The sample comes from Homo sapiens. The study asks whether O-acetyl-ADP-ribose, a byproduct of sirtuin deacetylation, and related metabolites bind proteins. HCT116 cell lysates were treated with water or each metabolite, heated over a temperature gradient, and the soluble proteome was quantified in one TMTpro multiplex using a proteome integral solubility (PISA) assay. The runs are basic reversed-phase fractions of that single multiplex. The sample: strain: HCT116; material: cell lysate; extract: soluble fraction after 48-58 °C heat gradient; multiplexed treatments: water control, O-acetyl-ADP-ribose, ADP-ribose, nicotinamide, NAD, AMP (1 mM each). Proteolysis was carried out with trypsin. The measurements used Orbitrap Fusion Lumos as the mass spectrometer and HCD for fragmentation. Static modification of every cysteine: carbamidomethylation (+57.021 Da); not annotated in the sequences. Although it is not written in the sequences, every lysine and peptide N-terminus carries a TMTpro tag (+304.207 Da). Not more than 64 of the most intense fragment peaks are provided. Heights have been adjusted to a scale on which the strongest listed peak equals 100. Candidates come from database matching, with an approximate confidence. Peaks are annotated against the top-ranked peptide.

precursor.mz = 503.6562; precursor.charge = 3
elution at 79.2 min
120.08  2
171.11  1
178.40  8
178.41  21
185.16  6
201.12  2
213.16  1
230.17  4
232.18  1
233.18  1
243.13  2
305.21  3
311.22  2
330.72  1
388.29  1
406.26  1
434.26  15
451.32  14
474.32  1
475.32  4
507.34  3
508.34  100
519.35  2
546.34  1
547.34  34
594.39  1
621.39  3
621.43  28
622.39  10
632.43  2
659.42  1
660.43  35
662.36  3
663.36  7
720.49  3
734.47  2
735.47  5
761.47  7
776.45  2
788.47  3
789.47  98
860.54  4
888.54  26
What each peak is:
171.11 internal-IG
185.16 internal-VI-CO
213.16 internal-VI
243.13 internal-LE
305.21 intact tag
311.22 y3(2+)
406.26 a1
434.26 b1
451.32 y1
508.34 y2
519.35 a2
547.34 b2
621.43 y3
632.43 a3
660.43 b3
720.49 y4
761.47 a4
789.47 b4
860.54 a5
888.54 b5
Best hit: ELLEVIGK [0.99]
Elemental formula: C57[13C]14H123N11[15N]4O19
Monoisotopic mass: 1507.9471 Da
Error: -0.2 ppm
Matched intensity: 81%
Protein match: Ankyrin repeat and MYND domain-containing protein 2 (ANKMY2, Q8IV38)
Location: 15-22
Taxon: Homo sapiens